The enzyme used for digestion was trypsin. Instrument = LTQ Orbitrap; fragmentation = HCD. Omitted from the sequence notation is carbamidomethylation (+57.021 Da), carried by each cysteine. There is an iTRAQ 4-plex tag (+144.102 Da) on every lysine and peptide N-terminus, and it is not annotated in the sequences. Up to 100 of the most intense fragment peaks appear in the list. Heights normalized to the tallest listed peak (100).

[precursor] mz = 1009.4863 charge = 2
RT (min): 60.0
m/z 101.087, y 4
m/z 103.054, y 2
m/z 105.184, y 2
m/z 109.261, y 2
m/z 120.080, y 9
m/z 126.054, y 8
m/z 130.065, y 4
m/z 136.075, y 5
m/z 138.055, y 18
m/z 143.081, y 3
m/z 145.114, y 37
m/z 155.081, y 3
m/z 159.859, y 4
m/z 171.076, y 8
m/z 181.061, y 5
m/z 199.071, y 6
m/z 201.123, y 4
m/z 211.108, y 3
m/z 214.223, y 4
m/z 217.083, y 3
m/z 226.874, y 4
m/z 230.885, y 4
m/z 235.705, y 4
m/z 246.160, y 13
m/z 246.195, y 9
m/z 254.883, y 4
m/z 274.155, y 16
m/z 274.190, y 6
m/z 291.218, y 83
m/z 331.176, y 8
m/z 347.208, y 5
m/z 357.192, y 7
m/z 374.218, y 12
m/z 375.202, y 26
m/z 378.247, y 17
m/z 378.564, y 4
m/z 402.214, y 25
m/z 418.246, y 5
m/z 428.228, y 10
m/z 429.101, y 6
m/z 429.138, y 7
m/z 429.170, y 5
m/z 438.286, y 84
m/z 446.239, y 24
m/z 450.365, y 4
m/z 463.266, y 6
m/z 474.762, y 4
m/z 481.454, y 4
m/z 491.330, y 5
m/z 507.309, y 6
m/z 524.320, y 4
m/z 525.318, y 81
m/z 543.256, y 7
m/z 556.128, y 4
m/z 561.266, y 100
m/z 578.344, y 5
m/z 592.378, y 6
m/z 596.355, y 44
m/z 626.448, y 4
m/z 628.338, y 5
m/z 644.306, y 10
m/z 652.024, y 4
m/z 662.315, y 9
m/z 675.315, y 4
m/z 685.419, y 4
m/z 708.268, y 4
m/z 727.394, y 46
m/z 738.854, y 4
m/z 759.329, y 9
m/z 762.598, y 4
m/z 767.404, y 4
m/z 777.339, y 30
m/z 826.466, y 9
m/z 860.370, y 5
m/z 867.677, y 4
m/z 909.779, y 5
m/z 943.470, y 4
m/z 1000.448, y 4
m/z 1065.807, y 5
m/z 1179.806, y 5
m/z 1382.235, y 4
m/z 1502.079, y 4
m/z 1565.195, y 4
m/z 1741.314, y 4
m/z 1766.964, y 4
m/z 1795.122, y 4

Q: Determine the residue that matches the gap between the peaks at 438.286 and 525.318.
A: Gap of 87.032 observed, consistent with residue mass 87.032 for serine (S).

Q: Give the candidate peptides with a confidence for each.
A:
  ETADTDTADQVMASFK	0.99

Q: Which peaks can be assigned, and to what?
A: 561.266 (b4), 438.286 (y2), 291.218 (y1), 525.318 (y3), 727.394 (y5), 596.355 (y4), 777.339 (b6), 375.202 (b2), 446.239 (b3), 274.155 (b1), 246.160 (a1), 428.228 (b3-H2O), 644.306 (b5-H2O), 120.080 (F immonium), 662.315 (b5), 759.329 (b6-H2O), 826.466 (y6), 357.192 (b2-H2O), 543.256 (b4-H2O), 507.309 (y3-H2O), 274.190 (y1-NH3), 199.071 (internal DT-H2O), 418.246 (a3), 578.344 (y4-H2O), 347.208 (a2), 217.083 (internal DT)